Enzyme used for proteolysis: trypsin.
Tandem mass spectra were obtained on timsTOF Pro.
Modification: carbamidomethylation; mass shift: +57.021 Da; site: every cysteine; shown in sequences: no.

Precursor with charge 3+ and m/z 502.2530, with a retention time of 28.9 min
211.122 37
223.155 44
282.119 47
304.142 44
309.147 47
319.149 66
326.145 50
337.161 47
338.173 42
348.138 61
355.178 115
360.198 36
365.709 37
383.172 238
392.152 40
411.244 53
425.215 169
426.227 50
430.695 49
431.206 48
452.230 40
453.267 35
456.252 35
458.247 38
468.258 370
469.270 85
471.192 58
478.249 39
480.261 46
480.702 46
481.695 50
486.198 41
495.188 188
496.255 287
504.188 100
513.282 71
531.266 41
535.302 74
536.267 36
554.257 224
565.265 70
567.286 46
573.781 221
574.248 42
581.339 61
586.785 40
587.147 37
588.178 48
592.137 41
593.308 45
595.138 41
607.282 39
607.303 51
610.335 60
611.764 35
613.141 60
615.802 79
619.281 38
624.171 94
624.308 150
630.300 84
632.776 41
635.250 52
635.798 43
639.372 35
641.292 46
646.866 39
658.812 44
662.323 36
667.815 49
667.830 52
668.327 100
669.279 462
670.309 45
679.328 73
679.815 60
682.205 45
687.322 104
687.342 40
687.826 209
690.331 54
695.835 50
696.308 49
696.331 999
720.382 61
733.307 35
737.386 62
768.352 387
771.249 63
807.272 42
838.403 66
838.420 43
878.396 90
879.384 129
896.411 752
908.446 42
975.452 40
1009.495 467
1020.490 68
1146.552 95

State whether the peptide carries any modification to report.
No modification to report.

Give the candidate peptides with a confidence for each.
LGSTHLQVDEYSR
Reliability: 0.99

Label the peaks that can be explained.
326.145 int. STH; 360.198 b7-H2O^2+; 425.215 y3; 468.258 a5; 496.255 b5; 554.257 y4; 565.265 y9-NH3^2+; 573.781 y9^2+; 624.308 y10^2+; 658.812 y11-H2O^2+; 667.815 y11^2+; 669.279 y5; 687.322 y12-H2O^2+; 696.331 y12^2+; 768.352 y6; 878.396 y7-H2O; 879.384 y7-NH3; 896.411 y7; 1009.495 y8; 1146.552 y9

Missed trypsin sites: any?
No, none.

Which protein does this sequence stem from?
Uncharacterized protein (EDS130_LOCUS36954, A0A815LT04, Adineta ricciae), residues 53 to 65 (other genes whose proteins hold it: 3).